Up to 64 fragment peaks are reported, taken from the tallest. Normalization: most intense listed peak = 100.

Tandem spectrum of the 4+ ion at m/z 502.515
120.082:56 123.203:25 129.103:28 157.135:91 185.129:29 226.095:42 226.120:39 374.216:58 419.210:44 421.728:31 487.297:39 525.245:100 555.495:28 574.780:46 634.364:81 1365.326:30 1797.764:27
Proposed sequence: HK(+43.01)YHLDPDVPQFIQAR
Certainty: very low, 35%
Not ruled out: none found
Precursor neutral mass: 2006.031 Da
Annotated peaks: 120.082 F immonium; 226.120 int PQ; 374.216 y3; 419.210 b6++; 421.728 y7-NH3++; 487.297 y4; 525.245 b8++; 574.780 b9++; 634.364 y5

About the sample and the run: Organisms in this study: Anolis carolinensis and Pogona vitticeps. The proteins were cleaved with trypsin. MS instrument: Orbitrap Exploris 480 | fragmentation: HCD.